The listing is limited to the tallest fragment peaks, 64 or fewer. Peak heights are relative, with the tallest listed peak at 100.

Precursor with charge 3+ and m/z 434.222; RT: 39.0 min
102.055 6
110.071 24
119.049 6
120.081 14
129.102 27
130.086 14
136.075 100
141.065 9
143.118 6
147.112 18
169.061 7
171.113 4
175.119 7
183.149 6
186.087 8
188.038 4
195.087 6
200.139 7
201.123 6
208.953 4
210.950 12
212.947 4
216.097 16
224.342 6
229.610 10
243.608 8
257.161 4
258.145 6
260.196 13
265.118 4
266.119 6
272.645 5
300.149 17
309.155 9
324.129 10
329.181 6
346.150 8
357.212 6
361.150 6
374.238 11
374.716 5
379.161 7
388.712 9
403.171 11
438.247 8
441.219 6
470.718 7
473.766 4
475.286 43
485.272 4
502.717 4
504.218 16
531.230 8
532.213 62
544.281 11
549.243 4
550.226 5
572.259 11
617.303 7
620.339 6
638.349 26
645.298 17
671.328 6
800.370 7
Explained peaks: 147.112 (y1), 260.196 (y2), 374.238 (y3), 475.286 (y4), 638.349 (y5), 550.226 (b5), 129.102 (y1-H2O), 130.086 (y1-NH3), 357.212 (y3-NH3), 620.339 (y5-H2O), 346.150 (b3-H2O), 403.171 (b4-H2O), 532.213 (b5-H2O), 645.298 (b6-H2O), 102.055 (a1), 195.087 (internal-HG), 216.097 (internal-TN), 265.118 (internal-YT), 324.129 (internal-HGE), 329.181 (internal-TNL), 361.150 (internal-YTN-H2O), 379.161 (internal-YTN), 110.071 (Imm-H), 136.075 (Imm-Y)
Putative IDs:
- EPHGEIYTNLK (high)
Mods: none
Molecular formula: C58H89N15O19
Explained intensity: 61%
Residues the ladder does not order: E1-E5

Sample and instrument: Experimental condition: organism: Arabidopsis thaliana; strain: Col-0; material: purified chloroplasts from rosette leaves; time: about 9 weeks after sowing; medium: potting mix, short day (10 h light); extract: PreOmics iST lysis, S-trap tryptic digest. Protein digestion was performed with trypsin. Fragmentation by HCD; spectra measured on Q Exactive HF.